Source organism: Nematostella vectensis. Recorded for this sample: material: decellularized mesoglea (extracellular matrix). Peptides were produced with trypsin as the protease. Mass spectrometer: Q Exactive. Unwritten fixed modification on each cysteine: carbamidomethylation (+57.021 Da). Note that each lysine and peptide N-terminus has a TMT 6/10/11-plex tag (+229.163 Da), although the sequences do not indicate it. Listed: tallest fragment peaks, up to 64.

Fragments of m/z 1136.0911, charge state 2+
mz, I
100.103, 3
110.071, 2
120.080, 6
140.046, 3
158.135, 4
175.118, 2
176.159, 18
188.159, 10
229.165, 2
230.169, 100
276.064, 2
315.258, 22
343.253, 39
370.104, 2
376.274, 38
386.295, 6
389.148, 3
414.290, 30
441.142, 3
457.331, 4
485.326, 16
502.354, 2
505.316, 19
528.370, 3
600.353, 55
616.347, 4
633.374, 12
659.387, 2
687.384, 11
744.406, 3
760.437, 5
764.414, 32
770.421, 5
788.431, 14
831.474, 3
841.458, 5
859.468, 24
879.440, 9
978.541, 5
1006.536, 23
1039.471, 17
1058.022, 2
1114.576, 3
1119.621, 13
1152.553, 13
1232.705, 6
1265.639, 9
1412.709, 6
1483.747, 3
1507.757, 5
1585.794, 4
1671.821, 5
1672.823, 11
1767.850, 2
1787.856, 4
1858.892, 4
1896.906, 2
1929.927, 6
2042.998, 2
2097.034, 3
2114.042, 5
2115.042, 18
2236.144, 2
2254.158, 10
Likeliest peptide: LAADSTAFLLCDMQEK
Conf.: 99%
PTMs: only the fixed ones; Monoisotopic mass: 2270.1692 Da; Precursor mass error: -0.7 ppm; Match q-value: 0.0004; From protein: Isochorismatase-like domain-containing protein (NEMVEDRAFT_v1g165649, A7S2I8); Position in protein: 9-24; Species: Nematostella vectensis; Residues whose order the peaks leave open: none
Interpreted peaks: 120.080 -> imm(F), 230.169 -> whole tag, 276.064 -> internal CD, 315.258 -> a1, 343.253 -> b1, 376.274 -> y1, 386.295 -> a2, 389.148 -> internal LCD, 414.290 -> b2, 457.331 -> a3, 485.326 -> b3, 505.316 -> y2, 600.353 -> b4, 616.347 -> y3-NH3, 633.374 -> y3, 659.387 -> a5, 687.384 -> b5, 760.437 -> a6, 764.414 -> y4, 770.421 -> b6-H2O, 788.431 -> b6, 831.474 -> a7, 841.458 -> b7-H2O, 859.468 -> b7, 879.440 -> y5, 978.541 -> a8, 1006.536 -> b8, 1039.471 -> y6, 1119.621 -> b9, 1152.553 -> y7, 1232.705 -> b10, 1265.639 -> y8, 1412.709 -> y9, 1483.747 -> y10, 1507.757 -> b12, 1671.821 -> y12